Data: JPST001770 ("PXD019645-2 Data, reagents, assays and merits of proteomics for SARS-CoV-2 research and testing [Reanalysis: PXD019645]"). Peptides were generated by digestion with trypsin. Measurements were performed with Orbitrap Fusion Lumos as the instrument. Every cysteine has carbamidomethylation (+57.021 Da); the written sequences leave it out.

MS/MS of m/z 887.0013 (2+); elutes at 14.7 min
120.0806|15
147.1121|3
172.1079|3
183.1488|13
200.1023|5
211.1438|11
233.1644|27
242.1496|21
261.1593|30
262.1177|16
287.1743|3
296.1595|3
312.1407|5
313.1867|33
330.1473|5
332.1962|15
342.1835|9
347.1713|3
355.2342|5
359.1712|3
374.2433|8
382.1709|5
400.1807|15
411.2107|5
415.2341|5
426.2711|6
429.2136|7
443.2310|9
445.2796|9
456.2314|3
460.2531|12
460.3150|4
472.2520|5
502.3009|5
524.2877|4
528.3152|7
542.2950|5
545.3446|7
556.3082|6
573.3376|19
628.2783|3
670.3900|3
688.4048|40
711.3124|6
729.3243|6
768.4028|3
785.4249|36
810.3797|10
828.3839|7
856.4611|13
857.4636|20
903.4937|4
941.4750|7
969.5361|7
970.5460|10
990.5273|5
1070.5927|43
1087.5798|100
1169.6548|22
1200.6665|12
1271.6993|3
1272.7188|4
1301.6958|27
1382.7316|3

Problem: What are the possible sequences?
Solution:
1. FILQAIPSSQPMTVLK (0.99)

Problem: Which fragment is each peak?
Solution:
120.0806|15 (imm. F)
147.1121|3 (y1)
172.1079|3 (none)
183.1488|13 (none)
200.1023|5 (none)
211.1438|11 (none)
233.1644|27 (a2)
242.1496|21 (none)
261.1593|30 (b2)
262.1177|16 (none)
287.1743|3 (none)
296.1595|3 (none)
312.1407|5 (none)
313.1867|33 (LQA internal)
330.1473|5 (PMT internal)
332.1962|15 (none)
342.1835|9 (none)
347.1713|3 (none)
355.2342|5 (ILQ internal)
359.1712|3 (none)
374.2433|8 (b3)
382.1709|5 (none)
400.1807|15 (PSSQ internal)
411.2107|5 (none)
415.2341|5 (none)
426.2711|6 (ILQA internal)
429.2136|7 (PMTV internal)
443.2310|9 (none)
445.2796|9 (none)
456.2314|3 (none)
460.2531|12 (none)
460.3150|4 (y4)
472.2520|5 (none)
502.3009|5 (b4)
524.2877|4 (none)
528.3152|7 (none)
542.2950|5 (none)
545.3446|7 (a5)
556.3082|6 (b5-NH3)
573.3376|19 (b5)
628.2783|3 (PSSQPM internal)
670.3900|3 (y6-H2O)
688.4048|40 (y6)
711.3124|6 (none)
729.3243|6 (none)
768.4028|3 (none)
785.4249|36 (none)
810.3797|10 (none)
828.3839|7 (none)
856.4611|13 (none)
857.4636|20 (none)
903.4937|4 (y8)
941.4750|7 (none)
969.5361|7 (none)
970.5460|10 (none)
990.5273|5 (y9)
1070.5927|43 (none)
1087.5798|100 (y10)
1169.6548|22 (none)
1200.6665|12 (y11)
1271.6993|3 (y12)
1272.7188|4 (none)
1301.6958|27 (none)
1382.7316|3 (y13-NH3)